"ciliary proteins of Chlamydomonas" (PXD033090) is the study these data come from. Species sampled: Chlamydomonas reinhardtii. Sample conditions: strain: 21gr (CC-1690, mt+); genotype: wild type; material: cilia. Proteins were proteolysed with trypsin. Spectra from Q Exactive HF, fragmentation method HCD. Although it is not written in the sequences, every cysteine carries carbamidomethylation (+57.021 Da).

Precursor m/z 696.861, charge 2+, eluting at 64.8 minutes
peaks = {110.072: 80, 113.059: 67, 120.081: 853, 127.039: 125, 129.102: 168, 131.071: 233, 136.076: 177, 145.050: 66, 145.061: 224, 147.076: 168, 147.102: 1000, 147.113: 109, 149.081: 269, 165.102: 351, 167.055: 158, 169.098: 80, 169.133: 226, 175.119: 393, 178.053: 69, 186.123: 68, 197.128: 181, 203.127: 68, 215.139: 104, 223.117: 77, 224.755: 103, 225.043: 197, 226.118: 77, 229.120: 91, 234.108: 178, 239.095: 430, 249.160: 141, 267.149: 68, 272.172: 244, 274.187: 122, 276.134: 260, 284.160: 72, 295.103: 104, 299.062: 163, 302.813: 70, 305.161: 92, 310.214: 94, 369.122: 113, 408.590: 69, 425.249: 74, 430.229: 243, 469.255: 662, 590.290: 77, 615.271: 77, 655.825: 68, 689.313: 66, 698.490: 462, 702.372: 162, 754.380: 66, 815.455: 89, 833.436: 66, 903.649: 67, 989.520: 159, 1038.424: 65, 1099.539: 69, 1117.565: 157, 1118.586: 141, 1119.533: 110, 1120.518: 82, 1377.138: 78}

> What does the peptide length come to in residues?
The peptide has 12 residues.

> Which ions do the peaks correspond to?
{"y1+": 175.12, "y2+": 272.17, "y6+": 702.37, "y7+": 815.46, "y9+": 989.52, "y10+": 1117.57, "b2+": 276.13, "imm F": 120.08}

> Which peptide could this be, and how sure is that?
FQQSSLSLTEPR
Confidence in the match: high, 99%

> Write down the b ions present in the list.
b2.

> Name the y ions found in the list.
y1, y2, y6, y7, y9 and y10.